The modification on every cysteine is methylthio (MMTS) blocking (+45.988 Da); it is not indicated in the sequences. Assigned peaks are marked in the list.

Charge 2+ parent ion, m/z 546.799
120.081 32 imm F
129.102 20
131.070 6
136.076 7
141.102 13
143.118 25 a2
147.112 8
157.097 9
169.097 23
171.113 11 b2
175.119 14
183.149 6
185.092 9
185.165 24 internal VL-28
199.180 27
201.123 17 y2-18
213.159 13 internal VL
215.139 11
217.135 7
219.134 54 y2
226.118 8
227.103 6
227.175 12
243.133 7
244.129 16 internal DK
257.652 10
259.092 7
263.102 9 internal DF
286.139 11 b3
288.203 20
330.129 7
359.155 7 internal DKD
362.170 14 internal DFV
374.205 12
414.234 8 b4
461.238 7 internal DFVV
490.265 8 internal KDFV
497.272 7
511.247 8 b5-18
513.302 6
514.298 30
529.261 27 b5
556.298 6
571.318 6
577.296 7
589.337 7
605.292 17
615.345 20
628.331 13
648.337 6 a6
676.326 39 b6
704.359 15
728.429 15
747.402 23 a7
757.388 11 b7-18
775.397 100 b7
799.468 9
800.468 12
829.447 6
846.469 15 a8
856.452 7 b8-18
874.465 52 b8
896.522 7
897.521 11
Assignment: GIDKDFVVLS
Est. probability: 99%
Mods: none; Molecular formula: C50H81N11O16; Intensity explained: 55%; Bonds covered: 7 of 9; Observed mass: 1091.583 Da

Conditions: The specimen is from Marchantia polymorpha. Cleavage enzyme: trypsin. The instrument was Orbitrap Exploris 480, and the fragmentation method was HCD.